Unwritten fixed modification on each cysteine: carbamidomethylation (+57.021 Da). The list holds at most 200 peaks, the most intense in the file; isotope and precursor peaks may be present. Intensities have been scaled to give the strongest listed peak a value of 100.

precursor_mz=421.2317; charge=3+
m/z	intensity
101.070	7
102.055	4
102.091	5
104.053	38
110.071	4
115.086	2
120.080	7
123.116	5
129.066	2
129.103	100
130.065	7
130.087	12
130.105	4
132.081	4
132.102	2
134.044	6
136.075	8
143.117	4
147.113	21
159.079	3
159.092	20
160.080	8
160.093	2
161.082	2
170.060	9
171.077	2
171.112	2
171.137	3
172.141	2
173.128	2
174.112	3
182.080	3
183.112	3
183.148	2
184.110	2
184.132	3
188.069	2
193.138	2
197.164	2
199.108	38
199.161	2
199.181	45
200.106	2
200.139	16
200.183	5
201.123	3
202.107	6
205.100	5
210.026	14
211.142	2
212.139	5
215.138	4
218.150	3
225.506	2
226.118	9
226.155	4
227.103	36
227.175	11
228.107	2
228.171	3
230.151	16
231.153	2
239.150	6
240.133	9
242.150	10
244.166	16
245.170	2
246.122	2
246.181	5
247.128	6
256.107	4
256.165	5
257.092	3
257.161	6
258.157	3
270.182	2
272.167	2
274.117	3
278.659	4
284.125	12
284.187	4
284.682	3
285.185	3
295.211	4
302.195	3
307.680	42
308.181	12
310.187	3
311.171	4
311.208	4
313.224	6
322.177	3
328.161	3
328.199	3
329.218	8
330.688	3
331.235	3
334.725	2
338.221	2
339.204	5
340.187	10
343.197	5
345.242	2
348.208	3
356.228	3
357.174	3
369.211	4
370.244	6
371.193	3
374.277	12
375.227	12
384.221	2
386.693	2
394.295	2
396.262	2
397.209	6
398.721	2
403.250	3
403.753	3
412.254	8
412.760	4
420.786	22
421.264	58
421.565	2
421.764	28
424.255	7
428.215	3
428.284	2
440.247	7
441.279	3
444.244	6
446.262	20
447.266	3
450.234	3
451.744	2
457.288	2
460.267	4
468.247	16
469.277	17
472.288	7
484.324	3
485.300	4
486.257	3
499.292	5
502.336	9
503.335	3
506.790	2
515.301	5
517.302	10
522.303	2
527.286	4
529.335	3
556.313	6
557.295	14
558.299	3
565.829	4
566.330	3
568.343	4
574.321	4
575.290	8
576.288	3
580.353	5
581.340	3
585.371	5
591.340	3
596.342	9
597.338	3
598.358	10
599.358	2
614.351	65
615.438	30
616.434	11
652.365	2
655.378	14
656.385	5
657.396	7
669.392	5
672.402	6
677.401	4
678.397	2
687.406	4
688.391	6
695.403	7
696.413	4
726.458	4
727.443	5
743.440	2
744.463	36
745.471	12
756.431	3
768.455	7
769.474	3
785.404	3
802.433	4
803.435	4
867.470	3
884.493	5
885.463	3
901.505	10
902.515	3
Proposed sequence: MTKVDLQAKLD (0.90)
Modifications: none
Theoretical neutral mass: 1260.6748 Da
Matched intensity: 13%
Bond coverage: 10 of 10
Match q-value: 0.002
From protein: Keratin, type II cytoskeletal 1 (KRT1, P04264)
Neutral mass: 1260.673 Da
Cleavage: one end was not made by the enzyme
Peak assignments: y1 (134.04); y2 (247.13); y3 (375.23); y4 (446.26); y5 (574.32); y6 (687.41); y7 (802.43); y8 (901.51); y9^2 (515.30); y10^2 (565.83); b4 (460.27); b5 (575.29); b8^2 (444.24); y5-18 (556.31); y5-17 (557.30); y5-18^2 (278.66); y6-18 (669.39); y7-17 (785.40); y8-17 (884.49); y9-17^2 (506.79); a2 (205.10); imm Q (101.07); imm M (104.05); y4+i (447.27); y5-17+i (558.30); y10^2+i (566.33); b5+i (576.29); y7+i (803.44); y8+i (902.52)

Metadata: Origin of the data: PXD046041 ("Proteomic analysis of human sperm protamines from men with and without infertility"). Species of origin: Homo sapiens. Recorded for this sample: material: sperm; extract: acid-extracted protamines, gel bands of protamine 1 and 2. Digestion was done with chymotrypsin. The experiment used Orbitrap Fusion Lumos as its mass spectrometer.